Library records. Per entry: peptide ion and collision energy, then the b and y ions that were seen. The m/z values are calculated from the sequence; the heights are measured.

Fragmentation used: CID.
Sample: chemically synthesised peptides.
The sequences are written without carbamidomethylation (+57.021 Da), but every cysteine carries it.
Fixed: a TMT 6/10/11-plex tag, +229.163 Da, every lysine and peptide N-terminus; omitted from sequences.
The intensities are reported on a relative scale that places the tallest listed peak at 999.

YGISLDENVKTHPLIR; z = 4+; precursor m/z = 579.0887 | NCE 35
175.119 30 y1
201.147 20 y3^2
249.674 70 y4^2
288.203 30 y2
318.203 20 y5^2
365.240 50 y7^3
368.727 30 y6^2
393.234 30 b1
398.262 50 y8^3
401.287 40 y3
436.277 300 y9^3
450.255 80 b2
479.291 490 y10^3
498.340 999 y4
517.633 170 y11^3
547.356 480 y7^2
555.328 110 y12^3
563.339 639 b3
584.339 50 y13^3
596.890 529 y8^2
606.005 340 b12^3
622.033 40 y14^3
635.399 140 y5
638.356 40 b13^3
641.040 40 y15^3
650.371 290 b4
653.911 300 y9^2
676.051 90 b14^3
713.745 150 b15^3
718.433 330 y10^2
736.446 140 y6
763.455 130 b5
775.946 460 y11^2
789.451 190 b10^2
832.488 90 y12^2
839.974 230 b11^2
876.004 60 y13^2
878.482 270 b6
908.504 40 b12^2
1007.525 80 b7
1121.568 40 b8
1220.636 10 b9

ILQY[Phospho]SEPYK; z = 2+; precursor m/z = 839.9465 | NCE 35
343.254 270 b1
376.276 230 y1
456.338 250 b2
539.339 40 y2
584.397 180 b3
636.392 999 y3
668.823 10 y8^2
765.434 80 y4
827.427 90 b4
852.466 150 y5
914.459 80 b5
1043.501 709 b6
1095.496 170 y6
1140.554 20 b7
1223.555 40 y7
1303.617 200 b8
1336.639 490 y8

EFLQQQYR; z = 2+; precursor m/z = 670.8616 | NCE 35
338.182 110 y2
359.213 559 b1
361.683 10 y5^2
466.241 110 y3
506.281 549 b2
594.299 210 y4
619.365 819 b3
722.358 350 y5
747.424 829 b4
835.442 430 y6
875.482 440 b5
982.510 999 y7
1003.541 629 b6
1166.604 330 b7

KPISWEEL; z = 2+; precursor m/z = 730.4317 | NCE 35
442.802 100 b4^2
535.842 150 b5^2
576.266 10 y4
587.428 360 b1
600.363 450 b6^2
664.884 999 b7^2
797.565 50 b3
873.435 120 y7
884.597 40 b4
1070.676 30 b5
1199.719 30 b6

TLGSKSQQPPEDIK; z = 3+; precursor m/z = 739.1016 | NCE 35
331.218 50 b1
376.276 100 y1
415.745 80 y5^2
444.302 30 b2
464.271 420 y6^2
473.310 40 b5^2
489.360 490 y2
501.323 30 b3
516.826 40 b6^2
580.856 320 b7^2
588.355 20 b4
604.387 110 y3
635.846 60 y9^2
644.885 999 b8^2
693.411 80 b9^2
806.459 100 b11^2
814.475 30 y10^2
830.482 190 y5
857.991 40 y11^2
863.972 619 b12^2
886.501 120 y12^2
920.514 40 b13^2
927.535 699 y6
943.043 110 y13^2
945.613 10 b5
1032.645 30 b6
1055.593 20 y7
1160.704 50 b7
1270.684 20 y9
1288.763 220 b8

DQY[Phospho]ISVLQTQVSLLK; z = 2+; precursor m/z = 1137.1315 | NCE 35
345.197 140 b1
376.276 609 y1
473.256 260 b2
489.360 440 y2
573.358 20 y8^2
602.444 140 y3
629.900 30 y9^2
679.434 60 y10^2
689.476 619 y4
716.285 330 b3
722.950 30 y11^2
779.492 50 y12^2
788.544 340 y5
829.369 529 b4
901.007 90 y13^2
916.603 490 y6
1015.470 549 b6
1017.651 689 y7
1128.554 290 b7
1145.709 320 y8
1256.613 440 b8
1258.793 999 y9
1357.862 280 y10
1444.894 619 y11
1485.719 150 b10
1557.978 240 y12
1584.787 390 b11
1671.819 40 b12
1784.903 60 b13
1801.007 100 y13
1897.987 320 b14
1929.066 40 y14

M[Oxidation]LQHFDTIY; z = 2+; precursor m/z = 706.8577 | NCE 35
378.207 102 b4^2
451.741 143 b5^2
490.290 20 b2
509.255 530 b6^2
518.759 285 y8^2
559.779 999 b7^2
616.321 775 b8^2
618.348 122 b3
658.308 20 y5
755.407 163 b4
795.367 61 y6
902.476 82 b5
1017.503 41 b6

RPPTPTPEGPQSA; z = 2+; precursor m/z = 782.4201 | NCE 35
386.271 487 b1
402.198 85 y4
440.266 12 b6^2
459.220 146 y5
483.324 12 b2
553.314 999 b8^2
581.825 85 b9^2
588.262 12 y6
630.351 110 b10^2
681.424 195 b4
685.315 634 y7
694.380 755 b11^2
737.896 560 b12^2
879.525 439 b6
883.416 171 y9
984.463 49 y10
1081.516 37 y11
1105.620 500 b8
1162.642 183 b9
1178.569 695 y12
1387.753 24 b11

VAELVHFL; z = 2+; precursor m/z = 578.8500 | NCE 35
279.170 40 y2
416.229 120 y3
439.768 999 b6^2
513.303 539 b7^2
515.298 10 y4
529.318 50 b3
628.382 20 y5
642.402 110 b4
741.471 589 b5
878.530 70 b6

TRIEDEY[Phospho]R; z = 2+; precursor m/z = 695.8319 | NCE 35
331.218 10 b1
418.149 579 y2
422.740 50 b5^2
487.319 100 b2
530.727 20 y7^2
547.191 529 y3
600.403 70 b3
608.776 50 b7^2
662.218 180 y4
729.446 190 b4
791.261 20 y5
844.473 999 b5
904.345 90 y6
973.515 490 b6
1060.446 10 y7
1216.545 60 b7

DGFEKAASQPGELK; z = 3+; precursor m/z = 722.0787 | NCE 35
345.197 270 b1
376.276 50 y1
386.742 10 y5^2
489.360 70 y2
518.297 30 b5^2
553.816 70 b6^2
589.335 70 b7^2
618.402 40 y3
632.851 60 b8^2
675.424 30 y4
678.330 40 b4
696.880 360 b9^2
743.953 70 y10^2
745.406 20 b10^2
772.477 370 y5
773.917 140 b11^2
838.438 50 b12^2
882.009 10 y12^2
894.980 20 b13^2
900.535 20 y6
910.520 999 y13^2
987.567 50 y7
1058.604 30 y8
1129.641 10 y9
1392.752 10 b9

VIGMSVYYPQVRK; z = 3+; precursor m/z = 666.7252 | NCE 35
329.239 380 b1
376.276 260 y1
380.256 20 y4^2
428.782 180 y5^2
442.323 220 b2
499.344 160 b3
510.314 180 y6^2
532.377 60 y2
591.845 190 y7^2
630.385 160 b4
631.445 80 y3
641.379 250 y8^2
684.896 240 y9^2
717.417 160 b5
750.416 220 y10^2
759.504 20 y4
778.926 559 y11^2
811.950 160 b12^2
816.485 290 b6
835.469 999 y12^2
856.557 330 y5
979.548 290 b7
1019.620 130 y6
1142.612 180 b8
1182.683 90 y7
1281.752 20 y8
1368.784 30 y9
1466.792 10 b11
1556.846 10 y11